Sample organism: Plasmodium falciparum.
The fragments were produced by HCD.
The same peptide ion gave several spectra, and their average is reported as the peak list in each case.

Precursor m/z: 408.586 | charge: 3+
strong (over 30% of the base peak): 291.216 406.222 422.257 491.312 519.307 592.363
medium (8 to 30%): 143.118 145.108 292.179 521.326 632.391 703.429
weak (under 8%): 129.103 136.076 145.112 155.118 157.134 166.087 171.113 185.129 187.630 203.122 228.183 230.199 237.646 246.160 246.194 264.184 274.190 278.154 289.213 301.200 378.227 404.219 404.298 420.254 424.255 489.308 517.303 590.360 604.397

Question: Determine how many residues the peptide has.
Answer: 8 residues.

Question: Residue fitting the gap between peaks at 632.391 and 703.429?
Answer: The spacing of 71.038 matches alanine (A), whose residue mass is 71.037.

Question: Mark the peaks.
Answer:
143.12  AV-CO internal
145.11  intact tag
157.13  IA-CO internal
171.11  AV internal
185.13  IA internal
264.18  a1
274.19  y1-NH3
291.22  y1
292.18  b1
378.23  a2
406.22  b2
422.26  y2
491.31  a3
519.31  b3
521.33  y3
592.36  y4
604.40  a4
632.39  b4
703.43  b5

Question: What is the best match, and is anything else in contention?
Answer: [+144.1021]-FNIIAVMK[+144.1021] (99%)

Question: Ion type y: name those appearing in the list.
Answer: y1, y2, y3 and y4.

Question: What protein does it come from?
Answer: Ubiquitin carboxyl-terminal hydrolase UCH54 (UCH54, Q8IIJ6), residues 326 to 333.